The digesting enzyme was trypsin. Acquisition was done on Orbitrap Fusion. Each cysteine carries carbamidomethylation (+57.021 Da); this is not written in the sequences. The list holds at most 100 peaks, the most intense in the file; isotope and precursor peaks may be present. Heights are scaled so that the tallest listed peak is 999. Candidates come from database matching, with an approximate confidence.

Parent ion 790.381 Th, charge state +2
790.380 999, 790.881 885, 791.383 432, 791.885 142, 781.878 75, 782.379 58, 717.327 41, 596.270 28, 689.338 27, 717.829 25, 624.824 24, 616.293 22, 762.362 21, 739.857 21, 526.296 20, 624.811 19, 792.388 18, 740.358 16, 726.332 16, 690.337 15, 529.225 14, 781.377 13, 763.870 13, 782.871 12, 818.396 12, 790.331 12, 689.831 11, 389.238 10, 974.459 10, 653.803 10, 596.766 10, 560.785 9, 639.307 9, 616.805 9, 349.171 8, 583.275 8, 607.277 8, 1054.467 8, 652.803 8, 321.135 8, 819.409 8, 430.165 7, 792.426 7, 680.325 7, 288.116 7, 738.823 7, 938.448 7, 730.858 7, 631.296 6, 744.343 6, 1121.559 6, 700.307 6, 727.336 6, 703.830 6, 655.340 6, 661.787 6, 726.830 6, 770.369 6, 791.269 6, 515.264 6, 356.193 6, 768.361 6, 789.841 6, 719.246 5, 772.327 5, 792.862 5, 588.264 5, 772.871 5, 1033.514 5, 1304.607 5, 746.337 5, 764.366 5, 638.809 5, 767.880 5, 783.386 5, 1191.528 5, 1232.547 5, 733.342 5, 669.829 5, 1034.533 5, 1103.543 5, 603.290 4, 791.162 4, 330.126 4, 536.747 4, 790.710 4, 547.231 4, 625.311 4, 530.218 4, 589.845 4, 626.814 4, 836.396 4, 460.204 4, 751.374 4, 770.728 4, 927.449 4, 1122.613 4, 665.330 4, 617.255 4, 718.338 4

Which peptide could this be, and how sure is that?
{"TTEQSSKYEHLEK": "99%"}

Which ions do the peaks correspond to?
389.238 y3
526.296 y4
655.340 y5
818.396 y6
560.785 y9++
624.811 y10++
689.338 y11++
739.857 y12++
460.204 b4
547.231 b5
762.362 b7
1054.467 b9
1191.528 b10
596.270 b10++
1304.607 b11
652.803 b11++
717.327 b12++
1103.543 y9-NH3
616.293 y10-NH3++
680.325 y11-H2O++
730.858 y12-H2O++
529.225 b5-H2O
744.343 b7-H2O
781.377 p-H2O++
781.878 p-NH3++
790.380 p++
625.311 y10++ isotope
717.829 b12++ isotope
740.358 y12++ isotope
782.379 p-NH3++ isotope
790.881 p++ isotope
791.383 p++ 2nd isotope
791.885 p++ 3rd isotope

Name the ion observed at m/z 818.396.
The ion observed at m/z 818.396 is y6. It represents the last 6 residues (YEHLEK), charge 1+.

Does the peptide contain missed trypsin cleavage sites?
The missed-cleavage count is 1, with no cut after K7.

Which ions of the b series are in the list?
b4, b5, b7, b9, b10, b11 and b12.

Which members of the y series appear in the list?
y3, y4, y5, y6, y9, y10, y11 and y12.